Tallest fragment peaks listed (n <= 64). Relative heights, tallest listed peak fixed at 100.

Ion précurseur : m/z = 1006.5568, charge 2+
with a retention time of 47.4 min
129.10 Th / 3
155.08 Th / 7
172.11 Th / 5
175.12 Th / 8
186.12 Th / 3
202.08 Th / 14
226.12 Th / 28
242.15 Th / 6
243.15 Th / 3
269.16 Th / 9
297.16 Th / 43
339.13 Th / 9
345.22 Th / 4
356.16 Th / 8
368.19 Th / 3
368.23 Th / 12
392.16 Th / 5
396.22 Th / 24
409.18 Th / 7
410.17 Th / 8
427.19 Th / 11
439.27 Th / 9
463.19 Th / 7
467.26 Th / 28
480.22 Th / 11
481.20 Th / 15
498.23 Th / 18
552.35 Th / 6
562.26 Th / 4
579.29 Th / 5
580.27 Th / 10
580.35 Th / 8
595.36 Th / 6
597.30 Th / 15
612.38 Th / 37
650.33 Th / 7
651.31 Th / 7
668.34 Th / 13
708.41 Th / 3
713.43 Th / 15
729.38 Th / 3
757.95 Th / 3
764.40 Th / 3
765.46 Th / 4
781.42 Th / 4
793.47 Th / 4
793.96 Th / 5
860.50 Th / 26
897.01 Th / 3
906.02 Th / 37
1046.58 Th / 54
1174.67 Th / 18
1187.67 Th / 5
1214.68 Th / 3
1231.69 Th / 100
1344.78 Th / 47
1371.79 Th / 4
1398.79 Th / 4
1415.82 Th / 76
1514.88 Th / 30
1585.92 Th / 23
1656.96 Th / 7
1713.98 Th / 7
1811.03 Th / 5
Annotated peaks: 175.12 (y1), 345.22 (y3), 612.38 (y6), 713.43 (y7), 860.50 (y8), 1046.58 (y9), 1174.67 (y10), 1231.69 (y11), 1344.78 (y12), 1415.82 (y13), 708.41 (y13²⁺), 1514.88 (y14), 757.95 (y14²⁺), 1585.92 (y15), 793.47 (y15²⁺), 1656.96 (y16), 1713.98 (y17), 1811.03 (y18), 906.02 (y18²⁺), 202.08 (b2), 356.16 (b4), 427.19 (b5), 498.23 (b6), 597.30 (b7), 668.34 (b8), 781.42 (b9), 595.36 (y6-NH3), 1214.68 (y11-NH3), 1398.79 (y13-NH3), 897.01 (y18-H2O²⁺), 339.13 (b4-NH3), 409.18 (b5-H2O), 410.17 (b5-NH3), 480.22 (b6-H2O), 481.20 (b6-NH3), 579.29 (b7-H2O), 580.27 (b7-NH3), 650.33 (b8-H2O), 651.31 (b8-NH3), 764.40 (b9-NH3), 155.08 (internal-PG), 186.12 (internal-GK), 226.12 (internal-PGA), 242.15 (internal-AAV), 297.16 (internal-PGAA), 396.22 (internal-PGAAV), 467.26 (internal-PGAAVA), 793.96 (y15²⁺ isotope)
Top candidate: SNPGAAVAIGKWFTPGLGLR
How sure: 99%
Other candidates: -
Modifications: none
Calculated mass: 2011.1003 Da
Mass error: -0.6 ppm
Bonds covered: 15 of 19
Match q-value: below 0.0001
Observed mass: 2011.099 Da

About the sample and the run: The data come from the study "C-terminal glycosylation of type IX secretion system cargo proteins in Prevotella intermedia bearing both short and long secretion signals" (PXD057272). Sample species: Prevotella intermedia ATCC 25611 = DSM 20706. Conditions of this sample: strain: ATCC 25611; medium: brain-heart infusion and tryptic soy broth with hemin, vitamin K and cysteine; time: 24 h growth. The protein sample was treated with trypsin for digestion. The spectra were recorded on Orbitrap Fusion Lumos.